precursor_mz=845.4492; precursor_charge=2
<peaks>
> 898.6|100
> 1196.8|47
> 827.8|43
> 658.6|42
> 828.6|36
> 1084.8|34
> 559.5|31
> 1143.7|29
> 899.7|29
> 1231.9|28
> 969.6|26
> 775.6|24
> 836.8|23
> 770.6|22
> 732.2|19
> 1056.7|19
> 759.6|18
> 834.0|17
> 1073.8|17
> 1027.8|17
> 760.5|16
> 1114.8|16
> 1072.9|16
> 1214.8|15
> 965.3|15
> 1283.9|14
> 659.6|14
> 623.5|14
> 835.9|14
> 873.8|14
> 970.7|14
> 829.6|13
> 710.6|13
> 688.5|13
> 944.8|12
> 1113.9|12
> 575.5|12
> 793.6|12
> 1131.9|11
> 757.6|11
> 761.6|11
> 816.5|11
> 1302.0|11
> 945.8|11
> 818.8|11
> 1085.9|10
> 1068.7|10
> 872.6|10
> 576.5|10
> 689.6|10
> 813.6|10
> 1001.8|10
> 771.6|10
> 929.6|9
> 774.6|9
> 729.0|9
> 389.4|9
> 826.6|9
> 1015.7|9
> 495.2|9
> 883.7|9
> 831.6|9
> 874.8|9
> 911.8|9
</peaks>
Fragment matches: y4 (389.4) | y6 +GL (559.5) | y7 +V (658.6) | y9 +GI (828.6) | y10 +A (899.7) | y11 +A (970.7) | y12 +G (1027.8) | y13 +G (1084.8) | y14 +F (1231.9) | y16++ +GS (688.5) | y17++ +S (732.2) | b13 (1131.9) | y14-NH3 (1214.8) | b13-NH3 (1114.8) | b15-H2O (1283.9) | prec-H2O++ (836.8) | y7 iso1 (659.6) | y9 iso1 (829.6) | y13 iso1 (1085.9)
Ranking:
- LNSGSFGGAAGIVGLGQGK: near certain
Modified residues: none
Chemical formula: C73H120N22O24
Precursor mass error: -0.4 ppm
Matched intensity: 35%
Bonds covered: 11 of 18
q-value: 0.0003
Protein match: nepenthesin (SELMODRAFT_64201, D8QRR7)
Location: 122-140
Precursor neutral mass: 1688.884 Da

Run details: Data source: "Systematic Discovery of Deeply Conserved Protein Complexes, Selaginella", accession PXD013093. Species of origin: Selaginella moellendorffii. The proteins had been digested by trypsin. MS used: Orbitrap Fusion Lumos. The fragment scans are low resolution (about ±0.5 m/z).